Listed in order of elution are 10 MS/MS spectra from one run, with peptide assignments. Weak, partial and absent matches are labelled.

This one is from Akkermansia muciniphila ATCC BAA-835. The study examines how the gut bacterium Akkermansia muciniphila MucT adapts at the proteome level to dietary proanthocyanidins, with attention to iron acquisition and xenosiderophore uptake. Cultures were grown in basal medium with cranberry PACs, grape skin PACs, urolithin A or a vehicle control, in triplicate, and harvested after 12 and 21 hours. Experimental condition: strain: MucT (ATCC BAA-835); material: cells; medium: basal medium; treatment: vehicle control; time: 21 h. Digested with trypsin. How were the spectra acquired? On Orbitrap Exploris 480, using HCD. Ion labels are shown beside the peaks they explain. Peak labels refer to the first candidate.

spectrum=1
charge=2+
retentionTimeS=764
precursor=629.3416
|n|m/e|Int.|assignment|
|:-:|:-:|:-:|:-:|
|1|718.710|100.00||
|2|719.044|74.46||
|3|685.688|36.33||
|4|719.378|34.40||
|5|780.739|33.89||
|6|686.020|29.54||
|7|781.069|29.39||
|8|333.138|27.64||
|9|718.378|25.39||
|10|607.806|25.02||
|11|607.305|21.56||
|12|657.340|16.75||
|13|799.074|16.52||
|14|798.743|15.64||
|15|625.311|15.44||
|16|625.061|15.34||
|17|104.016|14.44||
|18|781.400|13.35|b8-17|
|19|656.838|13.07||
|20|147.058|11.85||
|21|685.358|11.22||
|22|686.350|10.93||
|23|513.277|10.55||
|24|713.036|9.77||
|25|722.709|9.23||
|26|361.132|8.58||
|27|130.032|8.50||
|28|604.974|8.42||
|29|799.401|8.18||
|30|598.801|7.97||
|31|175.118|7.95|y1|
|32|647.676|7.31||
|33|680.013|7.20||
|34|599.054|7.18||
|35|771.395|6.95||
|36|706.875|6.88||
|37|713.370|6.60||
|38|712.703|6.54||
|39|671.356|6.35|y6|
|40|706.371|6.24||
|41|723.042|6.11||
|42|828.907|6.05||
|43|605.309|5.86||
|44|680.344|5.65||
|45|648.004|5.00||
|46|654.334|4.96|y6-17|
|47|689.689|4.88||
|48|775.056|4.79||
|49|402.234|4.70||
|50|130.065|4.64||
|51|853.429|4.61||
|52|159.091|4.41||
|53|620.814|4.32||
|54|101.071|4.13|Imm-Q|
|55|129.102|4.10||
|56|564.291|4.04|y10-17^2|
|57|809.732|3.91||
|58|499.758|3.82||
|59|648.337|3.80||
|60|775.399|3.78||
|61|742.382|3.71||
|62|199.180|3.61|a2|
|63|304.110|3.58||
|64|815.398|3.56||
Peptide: LIQTMPGGERR
Match confidence: tentative, 60%

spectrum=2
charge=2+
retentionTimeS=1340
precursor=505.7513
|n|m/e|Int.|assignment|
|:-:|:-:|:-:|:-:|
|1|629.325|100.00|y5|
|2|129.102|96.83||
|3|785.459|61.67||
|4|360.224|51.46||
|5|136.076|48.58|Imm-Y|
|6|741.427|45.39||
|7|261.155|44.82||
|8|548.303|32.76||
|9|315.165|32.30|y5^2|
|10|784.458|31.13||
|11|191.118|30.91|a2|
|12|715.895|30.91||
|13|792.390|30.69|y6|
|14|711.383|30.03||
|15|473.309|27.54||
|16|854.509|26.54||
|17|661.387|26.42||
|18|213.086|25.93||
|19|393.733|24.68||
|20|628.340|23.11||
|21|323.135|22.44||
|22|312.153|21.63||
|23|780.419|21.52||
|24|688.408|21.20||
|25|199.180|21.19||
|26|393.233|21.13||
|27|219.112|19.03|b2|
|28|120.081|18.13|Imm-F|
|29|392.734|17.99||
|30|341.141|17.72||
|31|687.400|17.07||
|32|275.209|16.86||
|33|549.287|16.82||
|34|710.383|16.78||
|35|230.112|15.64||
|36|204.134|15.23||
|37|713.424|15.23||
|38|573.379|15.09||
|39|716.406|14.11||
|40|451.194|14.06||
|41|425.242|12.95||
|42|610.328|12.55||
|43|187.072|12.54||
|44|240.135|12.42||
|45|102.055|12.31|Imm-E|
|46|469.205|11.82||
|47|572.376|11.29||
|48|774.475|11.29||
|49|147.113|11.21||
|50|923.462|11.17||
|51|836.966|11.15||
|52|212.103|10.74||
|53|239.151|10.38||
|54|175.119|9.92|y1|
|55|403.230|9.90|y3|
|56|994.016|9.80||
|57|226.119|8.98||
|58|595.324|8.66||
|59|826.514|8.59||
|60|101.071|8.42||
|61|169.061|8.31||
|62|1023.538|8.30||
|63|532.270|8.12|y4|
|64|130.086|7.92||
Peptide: AFYPEVER
Match confidence: firm, 99%
Likely interfering peptide: EGATQKIPDVIVGGK (3+), giving 147.113 -> y1 | 187.072 -> b2 | 204.134 -> y2 | 261.155 -> y3 | 360.224 -> y4 | 473.309 -> y5 | 572.376 -> y6 | 687.400 -> y7 | 784.458 -> y8

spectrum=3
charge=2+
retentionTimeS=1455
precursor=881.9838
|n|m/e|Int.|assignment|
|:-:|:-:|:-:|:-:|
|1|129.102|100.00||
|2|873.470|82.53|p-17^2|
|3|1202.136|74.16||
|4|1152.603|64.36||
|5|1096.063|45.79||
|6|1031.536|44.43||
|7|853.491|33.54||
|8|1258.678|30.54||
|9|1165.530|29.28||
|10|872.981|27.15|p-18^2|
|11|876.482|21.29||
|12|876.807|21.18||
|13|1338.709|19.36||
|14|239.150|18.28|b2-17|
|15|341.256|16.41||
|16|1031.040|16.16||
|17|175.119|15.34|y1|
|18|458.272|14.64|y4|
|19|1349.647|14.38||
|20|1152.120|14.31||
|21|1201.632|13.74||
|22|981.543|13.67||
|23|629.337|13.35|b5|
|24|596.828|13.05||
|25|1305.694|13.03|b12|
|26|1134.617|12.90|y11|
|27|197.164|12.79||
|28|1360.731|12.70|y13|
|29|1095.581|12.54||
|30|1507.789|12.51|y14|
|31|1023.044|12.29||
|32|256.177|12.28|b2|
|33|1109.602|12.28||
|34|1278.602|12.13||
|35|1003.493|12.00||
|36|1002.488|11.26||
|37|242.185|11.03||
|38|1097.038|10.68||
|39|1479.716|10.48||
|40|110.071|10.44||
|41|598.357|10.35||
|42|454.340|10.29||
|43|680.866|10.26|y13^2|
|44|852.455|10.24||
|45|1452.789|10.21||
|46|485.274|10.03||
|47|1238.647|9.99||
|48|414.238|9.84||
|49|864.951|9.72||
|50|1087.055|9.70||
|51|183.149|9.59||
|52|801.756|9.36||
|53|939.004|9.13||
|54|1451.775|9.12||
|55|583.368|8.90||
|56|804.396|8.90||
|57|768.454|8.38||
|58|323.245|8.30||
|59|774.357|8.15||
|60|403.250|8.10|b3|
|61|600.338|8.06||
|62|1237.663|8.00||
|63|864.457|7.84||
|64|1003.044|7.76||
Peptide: VRFPESSGFGIKPVSR
Match confidence: good, 90%

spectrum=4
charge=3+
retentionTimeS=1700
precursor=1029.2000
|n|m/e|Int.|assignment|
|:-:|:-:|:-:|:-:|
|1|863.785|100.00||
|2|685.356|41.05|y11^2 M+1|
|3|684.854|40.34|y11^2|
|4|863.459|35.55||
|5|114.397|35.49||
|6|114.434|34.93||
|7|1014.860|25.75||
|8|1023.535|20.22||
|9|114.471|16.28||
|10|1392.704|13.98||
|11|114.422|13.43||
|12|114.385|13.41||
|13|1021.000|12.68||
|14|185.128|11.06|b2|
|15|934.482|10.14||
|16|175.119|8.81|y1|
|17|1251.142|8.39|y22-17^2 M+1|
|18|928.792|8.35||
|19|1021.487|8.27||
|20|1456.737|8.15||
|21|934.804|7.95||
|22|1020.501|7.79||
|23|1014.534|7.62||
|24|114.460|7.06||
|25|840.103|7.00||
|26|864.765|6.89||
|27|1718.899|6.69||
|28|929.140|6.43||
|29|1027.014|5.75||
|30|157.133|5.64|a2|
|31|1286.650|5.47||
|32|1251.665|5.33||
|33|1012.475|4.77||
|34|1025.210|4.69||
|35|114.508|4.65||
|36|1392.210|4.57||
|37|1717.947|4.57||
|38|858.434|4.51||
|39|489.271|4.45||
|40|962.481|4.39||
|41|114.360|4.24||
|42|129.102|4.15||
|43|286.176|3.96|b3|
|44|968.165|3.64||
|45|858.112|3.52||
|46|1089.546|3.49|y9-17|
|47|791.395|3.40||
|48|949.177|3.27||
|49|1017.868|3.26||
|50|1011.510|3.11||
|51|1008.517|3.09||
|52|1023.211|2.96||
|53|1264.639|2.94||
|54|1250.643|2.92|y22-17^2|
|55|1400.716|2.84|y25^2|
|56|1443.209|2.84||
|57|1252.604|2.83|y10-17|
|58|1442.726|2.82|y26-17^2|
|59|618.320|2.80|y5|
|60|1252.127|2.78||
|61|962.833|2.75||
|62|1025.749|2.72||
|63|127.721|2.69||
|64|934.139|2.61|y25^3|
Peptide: ALTPDAPVLRGTAQNPDVYFQGRETVNR
Match confidence: tentative, 60%

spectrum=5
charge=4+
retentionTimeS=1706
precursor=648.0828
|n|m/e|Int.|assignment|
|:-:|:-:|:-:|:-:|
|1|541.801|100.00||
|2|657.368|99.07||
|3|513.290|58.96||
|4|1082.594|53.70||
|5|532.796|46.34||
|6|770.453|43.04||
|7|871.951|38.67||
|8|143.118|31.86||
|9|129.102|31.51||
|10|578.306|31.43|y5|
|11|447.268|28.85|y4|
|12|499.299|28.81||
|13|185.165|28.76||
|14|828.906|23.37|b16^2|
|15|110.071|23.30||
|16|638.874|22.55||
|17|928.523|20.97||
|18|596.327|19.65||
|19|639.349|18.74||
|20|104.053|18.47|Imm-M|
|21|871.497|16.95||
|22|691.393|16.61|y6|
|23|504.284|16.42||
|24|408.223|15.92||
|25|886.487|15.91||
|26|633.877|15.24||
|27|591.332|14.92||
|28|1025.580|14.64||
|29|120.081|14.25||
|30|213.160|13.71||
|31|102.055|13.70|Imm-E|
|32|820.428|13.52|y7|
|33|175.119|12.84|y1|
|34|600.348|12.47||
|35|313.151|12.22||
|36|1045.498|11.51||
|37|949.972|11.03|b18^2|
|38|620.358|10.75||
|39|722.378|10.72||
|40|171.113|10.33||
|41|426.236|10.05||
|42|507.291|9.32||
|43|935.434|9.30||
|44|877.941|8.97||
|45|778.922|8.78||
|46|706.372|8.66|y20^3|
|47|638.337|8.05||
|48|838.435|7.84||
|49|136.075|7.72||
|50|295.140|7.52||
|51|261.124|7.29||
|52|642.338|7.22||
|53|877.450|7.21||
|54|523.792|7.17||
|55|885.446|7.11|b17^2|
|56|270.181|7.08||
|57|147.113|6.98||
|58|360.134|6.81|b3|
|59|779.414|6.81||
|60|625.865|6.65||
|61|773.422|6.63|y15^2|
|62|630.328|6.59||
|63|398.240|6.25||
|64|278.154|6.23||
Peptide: MNNIKNEAEGGLKAADIELMSGKR
Match confidence: good, 90%

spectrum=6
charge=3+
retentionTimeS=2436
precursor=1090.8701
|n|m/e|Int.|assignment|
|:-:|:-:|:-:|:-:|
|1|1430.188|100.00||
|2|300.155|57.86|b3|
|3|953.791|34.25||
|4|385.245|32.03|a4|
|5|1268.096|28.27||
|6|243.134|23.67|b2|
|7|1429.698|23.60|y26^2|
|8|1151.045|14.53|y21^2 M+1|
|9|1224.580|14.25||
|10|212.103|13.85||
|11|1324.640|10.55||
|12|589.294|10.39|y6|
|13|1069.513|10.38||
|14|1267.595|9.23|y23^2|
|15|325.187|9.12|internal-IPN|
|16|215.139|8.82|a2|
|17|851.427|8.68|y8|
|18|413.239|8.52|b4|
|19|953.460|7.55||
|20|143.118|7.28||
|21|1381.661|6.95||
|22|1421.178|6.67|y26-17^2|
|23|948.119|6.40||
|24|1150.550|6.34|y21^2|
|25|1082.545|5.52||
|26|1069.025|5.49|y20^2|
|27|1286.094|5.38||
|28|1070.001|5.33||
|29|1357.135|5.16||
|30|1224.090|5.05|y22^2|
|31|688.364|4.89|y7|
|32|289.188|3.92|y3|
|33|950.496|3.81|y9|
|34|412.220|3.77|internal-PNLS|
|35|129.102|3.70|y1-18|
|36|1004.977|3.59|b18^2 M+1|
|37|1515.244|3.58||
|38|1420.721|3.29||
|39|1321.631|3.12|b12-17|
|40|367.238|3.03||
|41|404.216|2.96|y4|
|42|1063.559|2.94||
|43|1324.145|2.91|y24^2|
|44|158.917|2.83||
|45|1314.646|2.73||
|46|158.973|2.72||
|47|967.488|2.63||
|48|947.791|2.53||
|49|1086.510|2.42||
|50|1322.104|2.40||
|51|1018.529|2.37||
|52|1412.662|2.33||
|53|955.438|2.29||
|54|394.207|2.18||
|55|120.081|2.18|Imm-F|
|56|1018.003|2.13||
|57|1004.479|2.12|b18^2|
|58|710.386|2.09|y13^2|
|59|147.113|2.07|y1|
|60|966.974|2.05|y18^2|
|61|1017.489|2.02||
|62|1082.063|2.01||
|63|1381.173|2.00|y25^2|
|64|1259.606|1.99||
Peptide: LEGIPNLSFYCTGGHFDREALVYVGQDAAK
Match confidence: firm, 99%

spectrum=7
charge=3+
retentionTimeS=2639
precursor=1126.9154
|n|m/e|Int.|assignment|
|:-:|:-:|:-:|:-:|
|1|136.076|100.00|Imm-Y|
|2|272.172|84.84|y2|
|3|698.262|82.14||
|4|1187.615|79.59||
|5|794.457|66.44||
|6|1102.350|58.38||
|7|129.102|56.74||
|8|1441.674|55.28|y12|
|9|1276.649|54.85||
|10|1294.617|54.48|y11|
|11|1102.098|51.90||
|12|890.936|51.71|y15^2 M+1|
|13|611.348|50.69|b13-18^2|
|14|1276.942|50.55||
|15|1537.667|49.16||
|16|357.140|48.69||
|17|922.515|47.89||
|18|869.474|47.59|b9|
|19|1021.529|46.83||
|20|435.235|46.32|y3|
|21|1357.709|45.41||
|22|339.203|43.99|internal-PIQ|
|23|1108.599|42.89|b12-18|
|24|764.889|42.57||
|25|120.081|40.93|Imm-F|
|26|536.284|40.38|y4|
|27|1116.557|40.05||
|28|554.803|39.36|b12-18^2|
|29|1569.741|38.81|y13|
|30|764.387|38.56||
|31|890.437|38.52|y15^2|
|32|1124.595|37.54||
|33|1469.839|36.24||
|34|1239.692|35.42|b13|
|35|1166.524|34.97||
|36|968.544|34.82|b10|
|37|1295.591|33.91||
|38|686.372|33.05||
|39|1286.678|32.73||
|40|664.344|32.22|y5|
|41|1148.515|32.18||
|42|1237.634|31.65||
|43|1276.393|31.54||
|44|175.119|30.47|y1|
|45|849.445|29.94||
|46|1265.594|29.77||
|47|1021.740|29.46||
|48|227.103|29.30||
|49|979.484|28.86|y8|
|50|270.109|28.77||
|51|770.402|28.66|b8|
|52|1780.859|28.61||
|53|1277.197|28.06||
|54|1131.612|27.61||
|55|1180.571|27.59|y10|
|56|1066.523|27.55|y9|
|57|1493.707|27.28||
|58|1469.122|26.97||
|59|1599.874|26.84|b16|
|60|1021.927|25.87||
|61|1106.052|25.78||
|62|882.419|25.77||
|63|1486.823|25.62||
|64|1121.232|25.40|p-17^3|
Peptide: KLAGEDGVVVASIFVNPIQFNNSSDLQTYPR
Match confidence: firm, 99%

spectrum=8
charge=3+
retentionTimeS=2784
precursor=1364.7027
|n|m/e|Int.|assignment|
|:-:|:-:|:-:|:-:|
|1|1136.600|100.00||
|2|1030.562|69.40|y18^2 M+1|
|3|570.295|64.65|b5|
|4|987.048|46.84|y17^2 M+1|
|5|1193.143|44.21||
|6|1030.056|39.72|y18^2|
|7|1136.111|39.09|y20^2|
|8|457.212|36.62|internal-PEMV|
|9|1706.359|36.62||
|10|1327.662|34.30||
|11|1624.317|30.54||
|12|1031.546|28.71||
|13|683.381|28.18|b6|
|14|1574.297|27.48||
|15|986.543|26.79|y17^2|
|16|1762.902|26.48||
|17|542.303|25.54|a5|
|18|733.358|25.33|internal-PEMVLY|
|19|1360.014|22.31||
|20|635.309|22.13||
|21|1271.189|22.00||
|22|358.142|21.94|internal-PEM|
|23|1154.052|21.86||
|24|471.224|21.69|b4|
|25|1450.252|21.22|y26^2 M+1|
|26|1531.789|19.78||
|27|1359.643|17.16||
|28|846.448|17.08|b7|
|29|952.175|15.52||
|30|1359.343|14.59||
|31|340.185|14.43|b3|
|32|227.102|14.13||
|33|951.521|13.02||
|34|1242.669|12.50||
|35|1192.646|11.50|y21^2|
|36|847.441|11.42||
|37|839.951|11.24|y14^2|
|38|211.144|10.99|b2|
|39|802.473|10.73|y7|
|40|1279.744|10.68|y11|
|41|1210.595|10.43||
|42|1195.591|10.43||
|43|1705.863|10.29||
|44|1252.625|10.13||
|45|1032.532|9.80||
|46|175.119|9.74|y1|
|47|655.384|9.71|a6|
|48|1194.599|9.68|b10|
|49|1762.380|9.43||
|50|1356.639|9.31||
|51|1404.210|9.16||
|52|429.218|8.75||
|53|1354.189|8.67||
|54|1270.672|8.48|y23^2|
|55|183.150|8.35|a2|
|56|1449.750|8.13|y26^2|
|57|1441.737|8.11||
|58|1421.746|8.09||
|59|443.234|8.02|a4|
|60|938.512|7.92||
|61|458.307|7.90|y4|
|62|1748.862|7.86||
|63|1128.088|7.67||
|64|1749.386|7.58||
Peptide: IPEMVLYGQYGDWGVLPDSPPVHFDLNHISKEVLAR
Match confidence: good, 90%

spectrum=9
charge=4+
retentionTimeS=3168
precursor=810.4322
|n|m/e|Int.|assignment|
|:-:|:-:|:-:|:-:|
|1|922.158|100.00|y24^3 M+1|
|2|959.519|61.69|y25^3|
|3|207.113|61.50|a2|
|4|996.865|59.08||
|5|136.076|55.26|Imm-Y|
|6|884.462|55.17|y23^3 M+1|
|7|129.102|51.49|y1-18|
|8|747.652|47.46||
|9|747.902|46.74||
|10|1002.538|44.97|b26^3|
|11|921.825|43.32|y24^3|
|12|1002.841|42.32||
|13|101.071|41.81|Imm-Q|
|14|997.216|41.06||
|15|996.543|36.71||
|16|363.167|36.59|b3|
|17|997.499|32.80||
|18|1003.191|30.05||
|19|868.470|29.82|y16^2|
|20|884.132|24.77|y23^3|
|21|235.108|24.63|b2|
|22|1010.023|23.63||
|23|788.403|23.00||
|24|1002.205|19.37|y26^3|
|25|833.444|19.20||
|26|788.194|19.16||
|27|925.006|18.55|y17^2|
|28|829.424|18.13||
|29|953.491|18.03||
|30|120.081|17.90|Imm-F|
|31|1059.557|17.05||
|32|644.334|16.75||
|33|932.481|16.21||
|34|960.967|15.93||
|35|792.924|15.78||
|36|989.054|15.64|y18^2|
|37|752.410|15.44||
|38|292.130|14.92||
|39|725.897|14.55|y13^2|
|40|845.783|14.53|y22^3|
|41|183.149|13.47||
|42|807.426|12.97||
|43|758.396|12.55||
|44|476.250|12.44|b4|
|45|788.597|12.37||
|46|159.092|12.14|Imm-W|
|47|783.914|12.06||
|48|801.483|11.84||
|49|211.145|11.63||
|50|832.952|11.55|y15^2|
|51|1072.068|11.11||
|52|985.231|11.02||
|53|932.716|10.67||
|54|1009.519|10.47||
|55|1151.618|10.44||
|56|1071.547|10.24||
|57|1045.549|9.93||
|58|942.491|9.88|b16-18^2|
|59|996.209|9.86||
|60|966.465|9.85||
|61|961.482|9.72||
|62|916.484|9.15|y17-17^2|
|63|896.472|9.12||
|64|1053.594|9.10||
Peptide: AYQLLDDEWKKIAVDLEIIRTEGFASSK
Match confidence: good, 90%

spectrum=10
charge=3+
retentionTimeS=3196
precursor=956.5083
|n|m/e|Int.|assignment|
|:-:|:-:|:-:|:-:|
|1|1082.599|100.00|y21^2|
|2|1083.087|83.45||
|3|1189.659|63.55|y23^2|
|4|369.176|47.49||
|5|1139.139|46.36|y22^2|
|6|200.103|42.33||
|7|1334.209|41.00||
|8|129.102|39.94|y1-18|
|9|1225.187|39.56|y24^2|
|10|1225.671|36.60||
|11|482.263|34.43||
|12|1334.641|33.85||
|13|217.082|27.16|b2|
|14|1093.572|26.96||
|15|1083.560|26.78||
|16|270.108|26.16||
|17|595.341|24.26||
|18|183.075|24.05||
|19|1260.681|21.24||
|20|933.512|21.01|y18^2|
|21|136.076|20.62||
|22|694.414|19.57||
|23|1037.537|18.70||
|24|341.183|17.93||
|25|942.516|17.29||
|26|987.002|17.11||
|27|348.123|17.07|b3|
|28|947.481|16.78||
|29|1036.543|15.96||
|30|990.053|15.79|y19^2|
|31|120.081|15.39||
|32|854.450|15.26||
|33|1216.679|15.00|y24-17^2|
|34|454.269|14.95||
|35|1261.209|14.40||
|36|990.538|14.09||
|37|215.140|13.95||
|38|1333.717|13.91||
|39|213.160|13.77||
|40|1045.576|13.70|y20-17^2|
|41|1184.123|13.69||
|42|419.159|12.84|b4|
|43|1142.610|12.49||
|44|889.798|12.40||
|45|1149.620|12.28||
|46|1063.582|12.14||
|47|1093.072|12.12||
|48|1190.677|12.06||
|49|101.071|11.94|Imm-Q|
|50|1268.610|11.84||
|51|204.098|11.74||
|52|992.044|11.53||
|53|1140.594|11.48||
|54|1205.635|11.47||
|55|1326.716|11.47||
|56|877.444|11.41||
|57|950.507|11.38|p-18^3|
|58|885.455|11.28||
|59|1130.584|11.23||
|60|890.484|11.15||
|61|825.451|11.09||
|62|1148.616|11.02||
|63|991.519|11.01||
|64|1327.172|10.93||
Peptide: SEMAATLGQLSAGIAHELNNSLGVLSRK
Match confidence: good, 90%